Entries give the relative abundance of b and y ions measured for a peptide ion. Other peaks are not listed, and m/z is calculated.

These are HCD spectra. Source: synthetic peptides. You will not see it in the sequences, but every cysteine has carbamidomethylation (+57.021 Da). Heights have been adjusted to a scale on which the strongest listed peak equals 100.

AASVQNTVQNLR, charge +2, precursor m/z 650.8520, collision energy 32
143.081	19	b2
175.119	14	y1
230.114	32	b3
288.203	8	y2
329.182	6	b4
402.246	17	y3
457.241	2	b5
486.765	4	y8^2+
530.305	37	y4
629.373	32	y5
672.331	1	b7
730.421	36	y6
771.400	1	b8
844.464	92	y7
972.522	100	y8
1071.591	12	y9
1158.623	11	y10

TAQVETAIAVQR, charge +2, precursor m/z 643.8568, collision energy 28
173.092	21	b2
175.119	6	y1
301.151	56	b3
303.178	13	y2
379.730	1	y7^2+
400.219	20	b4
402.246	14	y3
473.283	41	y4
529.262	9	b5
557.814	10	y10^2+
586.367	34	y5
593.333	1	y11^2+
630.309	3	b6
657.404	31	y6
701.346	4	b7
758.452	57	y7
814.430	3	b8
885.468	2	b9
887.495	100	y8
984.536	1	b10
986.563	65	y9
1114.621	9	y10

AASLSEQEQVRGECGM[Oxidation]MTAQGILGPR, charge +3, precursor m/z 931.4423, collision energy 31
143.081	40	b2
175.119	7	y1
230.114	90	b3
272.172	11	y2
329.193	38	y3
343.198	8	b4
430.230	11	b5
442.277	30	y4
555.361	5	y5
612.383	42	y6
740.441	36	y7
811.478	53	y8
875.413	44	y16^2+
912.526	58	y9
924.948	25	y17^2+
988.977	45	y18^2+
1043.567	38	y10
1053.498	53	y19^2+
1117.527	53	y20^2+
1182.049	57	y21^2+
1199.601	10	b11
1225.565	100	y22^2+
1247.624	12	y12
1282.107	11	y23^2+
1325.623	14	y24^2+
1385.666	10	b13

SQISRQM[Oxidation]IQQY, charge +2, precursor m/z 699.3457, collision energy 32
182.081	25	y1
216.098	100	b2
310.140	20	y2
329.182	10	b3
350.690	5	b6^2+
424.208	18	b7^2+
438.198	4	y3
480.750	7	b8^2+
544.779	7	b9^2+
572.315	14	b5
608.809	7	b10^2+
700.374	16	b6
847.409	40	b7
960.493	52	b8
982.477	5	y7
1069.510	15	y8
1088.552	53	b9
1182.594	12	y9
1216.610	4	b10

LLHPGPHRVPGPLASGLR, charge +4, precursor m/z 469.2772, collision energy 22
175.119	6	y1
216.632	9	y4^2+
227.175	10	b2
252.150	7	y5^2+
288.203	3	y2
345.224	12	y3
364.234	12	b3
387.893	9	b11^3+
420.244	14	b12^3+
420.583	15	y12^3+
432.257	55	y4
434.256	5	y9^2+
452.933	6	y13^3+
457.938	49	b13^3+
481.617	36	b14^3+
503.294	72	y5
504.292	67	y15^3+
504.299	67	b9^2+
549.978	68	y16^3+
581.336	100	b11^2+
587.673	22	y17^3+
686.404	25	b13^2+
707.407	7	y14^2+
721.923	9	b14^2+

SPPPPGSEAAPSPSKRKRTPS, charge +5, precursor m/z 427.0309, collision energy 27
106.050	2	y1
185.092	10	b2
203.103	2	y2
282.145	8	b3
352.881	3	y9^3+
379.198	14	b4
381.891	1	y10^3+
414.242	47	y11^3+
437.921	8	y12^3+
461.600	6	y13^3+
480.291	2	y8^2+
504.614	2	y14^3+
515.267	2	b16^3+
528.817	28	y9^2+
533.272	7	b6
533.625	3	y15^3+
552.632	2	y16^3+
572.333	13	y10^2+
584.983	3	y17^3+
620.304	4	b7
620.860	100	y11^2+
656.378	14	y12^2+
691.897	12	y13^2+
749.346	2	b8
756.418	1	y14^2+
820.384	1	b9
828.445	1	y16^2+

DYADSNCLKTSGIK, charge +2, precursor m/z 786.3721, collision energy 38
147.113	38	y1
260.197	7	y2
279.098	100	b2
317.218	14	y3
350.135	20	b3
404.250	26	y4
453.758	6	y8^2+
465.162	7	b4
505.298	48	y5
510.779	3	y9^2+
552.194	4	b5
554.295	12	y10^2+
611.808	6	y11^2+
633.393	39	y6
647.327	9	y12^2+
666.237	2	b6
746.477	21	y7
826.267	5	b7
906.508	18	y8
939.351	2	b8
1020.551	12	y9
1107.583	17	y10
1168.494	1	b10
1222.610	18	y11
1293.647	12	y12
1312.547	1	b12

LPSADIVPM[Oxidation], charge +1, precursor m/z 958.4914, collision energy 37
166.053	14	y1
211.144	8	b2
263.106	63	y2
298.176	8	b3
362.174	5	y3
369.213	3	b4
484.240	100	b5
597.324	13	b6
696.393	1	b7

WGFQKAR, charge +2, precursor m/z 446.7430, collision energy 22
175.119	17	y1
244.108	39	b2
246.156	22	y2
325.193	52	y5^2+
353.703	59	y6^2+
374.251	26	y3
391.176	12	b3
502.310	46	y4
519.235	7	b4
647.330	3	b5
649.378	53	y5
706.399	100	y6

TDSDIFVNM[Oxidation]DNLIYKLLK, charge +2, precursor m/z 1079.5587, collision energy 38
147.113	19	y1
217.082	69	b2
260.197	17	y2
304.114	14	b3
373.281	19	y3
419.141	100	b4
501.376	19	y4
532.225	20	b5
664.439	43	y5
679.293	10	b6
777.523	14	y6
1004.650	9	y8
1119.677	8	y9

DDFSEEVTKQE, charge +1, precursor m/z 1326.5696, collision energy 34
148.060	1	y1
231.061	14	b2
276.119	49	y2
378.130	51	b3
404.214	82	y3
465.162	35	b4
505.262	79	y4
594.204	39	b5
604.330	28	y5
723.247	100	b6
733.373	11	y6
822.315	27	b7
862.415	4	y7
923.363	19	b8
949.447	7	y8
1051.458	2	b9
1096.516	8	y9
1179.516	27	b10
1211.543	2	y10

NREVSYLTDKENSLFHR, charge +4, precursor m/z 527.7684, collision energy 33
156.593	3	y2^2+
175.119	26	y1
200.601	2	b3^2+
230.127	11	y3^2+
250.135	1	b4^2+
271.151	5	b2
286.669	3	y4^2+
293.651	8	b5^2+
312.178	28	y2
330.185	2	y5^2+
344.186	1	y8^3+
375.182	1	b6^2+
382.528	1	y9^3+
387.206	1	y6^2+
400.194	20	b3
416.211	6	y10^3+
431.725	1	b7^2+
451.728	2	y7^2+
453.905	6	y11^3+
459.246	77	y3
482.248	4	b8^2+
499.262	28	b4
508.260	2	y12^3+
515.775	34	y8^2+
537.271	1	y13^3+
570.293	1	y14^3+
572.330	13	y4
573.289	27	y9^2+
586.294	66	b5
613.307	1	y15^3+
623.812	100	y10^2+
645.318	1	b16^3+
659.362	11	y5
665.341	1	y16^3+
668.331	4	b11^2+
680.354	46	y11^2+
725.352	8	b12^2+
749.358	65	b6
761.886	10	y12^2+
768.868	6	b13^2+
773.405	17	y6
805.402	5	y13^2+
825.410	1	b14^2+
862.442	10	b7
902.448	18	y7
919.458	1	y15^2+
963.489	3	b8
1030.543	4	y8
1078.516	4	b9
1145.570	2	y9
1246.617	1	y10

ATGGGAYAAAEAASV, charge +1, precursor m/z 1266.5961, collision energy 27
205.118	3	y2
344.156	10	b5
347.193	3	y4
415.194	21	b6
476.235	4	y5
547.272	3	y6
578.257	46	b7
618.309	7	y7
649.294	82	b8
689.346	9	y8
720.331	100	b9
791.368	65	b10
852.410	3	y9
920.411	88	b11
991.448	81	b12
1062.485	47	b13
1094.511	3	y13
1149.517	14	b14

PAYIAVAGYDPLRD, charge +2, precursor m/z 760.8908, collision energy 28
134.045	1	y1
169.097	39	b2
290.146	3	y2
332.160	97	b3
445.245	40	b4
500.283	73	y4
516.282	72	b5
615.350	39	b6
676.846	2	y12^2+
686.387	25	b7
694.372	5	b13^2+
743.409	8	b8
778.373	13	y6
835.394	81	y7
906.432	100	y8
1005.500	62	y9
1021.499	7	b10
1076.537	83	y10
1189.621	27	y11
1352.684	17	y12
1423.722	5	y13